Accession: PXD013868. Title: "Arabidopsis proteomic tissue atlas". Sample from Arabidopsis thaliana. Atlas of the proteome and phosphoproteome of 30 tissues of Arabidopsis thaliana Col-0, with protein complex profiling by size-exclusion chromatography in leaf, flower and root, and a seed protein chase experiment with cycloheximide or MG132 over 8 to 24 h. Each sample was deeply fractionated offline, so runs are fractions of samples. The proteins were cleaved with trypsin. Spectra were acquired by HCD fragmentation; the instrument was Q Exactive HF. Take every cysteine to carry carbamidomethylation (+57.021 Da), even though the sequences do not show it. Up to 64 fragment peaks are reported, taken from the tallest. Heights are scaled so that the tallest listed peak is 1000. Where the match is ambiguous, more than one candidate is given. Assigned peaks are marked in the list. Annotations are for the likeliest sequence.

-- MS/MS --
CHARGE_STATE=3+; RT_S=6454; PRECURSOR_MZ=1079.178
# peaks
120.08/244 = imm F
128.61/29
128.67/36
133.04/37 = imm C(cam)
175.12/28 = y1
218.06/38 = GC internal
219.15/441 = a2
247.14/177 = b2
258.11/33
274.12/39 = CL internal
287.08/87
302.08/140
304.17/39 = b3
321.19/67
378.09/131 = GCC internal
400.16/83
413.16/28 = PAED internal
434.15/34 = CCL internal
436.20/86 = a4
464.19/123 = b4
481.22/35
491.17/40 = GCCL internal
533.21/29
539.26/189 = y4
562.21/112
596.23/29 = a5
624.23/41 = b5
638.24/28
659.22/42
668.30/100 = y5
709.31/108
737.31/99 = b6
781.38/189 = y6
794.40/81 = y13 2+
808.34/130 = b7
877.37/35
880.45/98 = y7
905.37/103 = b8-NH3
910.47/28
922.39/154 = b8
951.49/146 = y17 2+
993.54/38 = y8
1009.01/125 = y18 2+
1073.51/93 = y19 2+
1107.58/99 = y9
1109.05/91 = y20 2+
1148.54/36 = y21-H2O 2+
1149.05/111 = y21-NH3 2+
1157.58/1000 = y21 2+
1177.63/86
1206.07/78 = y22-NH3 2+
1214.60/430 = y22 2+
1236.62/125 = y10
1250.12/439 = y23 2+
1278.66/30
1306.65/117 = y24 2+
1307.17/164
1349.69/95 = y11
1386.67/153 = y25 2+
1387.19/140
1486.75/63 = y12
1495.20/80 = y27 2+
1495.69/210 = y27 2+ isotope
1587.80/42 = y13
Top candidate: FVGCCLANPAEDGSGITHLENLVLESNYR (confident)
Modified residues: only the fixed ones
Bond coverage: 22 of 28
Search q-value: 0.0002
Precursor neutral mass: 3234.512 Da
Order not shown by the fragments: F1-V2, G13-I16, S26-Y28